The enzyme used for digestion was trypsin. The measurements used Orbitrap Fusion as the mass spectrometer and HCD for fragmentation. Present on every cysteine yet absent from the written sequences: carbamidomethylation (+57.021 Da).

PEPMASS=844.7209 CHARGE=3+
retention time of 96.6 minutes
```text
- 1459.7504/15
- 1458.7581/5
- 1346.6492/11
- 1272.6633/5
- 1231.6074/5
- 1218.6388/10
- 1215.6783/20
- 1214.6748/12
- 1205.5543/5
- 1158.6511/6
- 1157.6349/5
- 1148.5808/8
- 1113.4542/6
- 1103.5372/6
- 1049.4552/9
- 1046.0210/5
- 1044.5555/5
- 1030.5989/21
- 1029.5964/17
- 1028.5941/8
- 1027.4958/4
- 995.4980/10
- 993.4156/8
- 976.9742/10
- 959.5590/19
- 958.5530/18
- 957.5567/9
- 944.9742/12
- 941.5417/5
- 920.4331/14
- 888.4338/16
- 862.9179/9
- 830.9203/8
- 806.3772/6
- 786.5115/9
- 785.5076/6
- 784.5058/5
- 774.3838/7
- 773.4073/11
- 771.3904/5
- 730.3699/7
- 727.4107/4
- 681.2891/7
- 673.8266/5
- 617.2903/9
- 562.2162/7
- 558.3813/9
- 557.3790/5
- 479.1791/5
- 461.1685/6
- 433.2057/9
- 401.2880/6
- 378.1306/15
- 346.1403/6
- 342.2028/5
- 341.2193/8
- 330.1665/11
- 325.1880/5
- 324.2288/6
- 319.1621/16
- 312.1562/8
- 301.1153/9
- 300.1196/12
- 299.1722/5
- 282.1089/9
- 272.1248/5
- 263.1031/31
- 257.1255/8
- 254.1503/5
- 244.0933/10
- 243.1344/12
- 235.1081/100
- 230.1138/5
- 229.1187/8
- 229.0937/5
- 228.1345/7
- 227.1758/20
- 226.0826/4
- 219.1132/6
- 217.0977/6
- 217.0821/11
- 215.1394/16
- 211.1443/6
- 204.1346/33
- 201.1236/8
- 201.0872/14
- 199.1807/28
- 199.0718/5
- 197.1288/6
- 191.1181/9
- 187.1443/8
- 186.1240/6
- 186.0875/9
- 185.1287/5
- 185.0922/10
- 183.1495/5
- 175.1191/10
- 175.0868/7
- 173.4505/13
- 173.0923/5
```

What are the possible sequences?
1) DFDTTLDLTQIRPYGDTM(ox)NDGK - 99%

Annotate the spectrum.
204.13 [y2], 319.16 [y3], 433.21 [y4], 681.29 [y6], 1113.45 [y10], 806.38 [y14(2+)], 862.92 [y15(2+)], 920.43 [y16(2+)], 1027.50 [y18(2+)], 263.10 [b2], 378.13 [b3], 479.18 [b4], 976.97 [b17(2+)], 186.12 [y2-18], 282.11 [y5-17(2+)], 617.29 [y6-64], 1049.46 [y10-64], 1205.55 [y11-64], 830.92 [y15-64(2+)], 888.43 [y16-64(2+)], 995.50 [y18-64(2+)], 461.17 [b4-18], 562.22 [b5-18], 235.11 [a2], 312.16 [int(TLD-18)], 330.17 [int(TLD)], 342.20 [int(LDL)]

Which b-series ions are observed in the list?
b2, b3, b4 and b17.

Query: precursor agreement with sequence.
Error -3.0 ppm vs. calculated m/z 844.7235.

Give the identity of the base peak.
The ion observed at m/z 235.1081 is a2. It represents the first 2 residues (DF), charge 1+, minus CO.

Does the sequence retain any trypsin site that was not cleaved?
None present.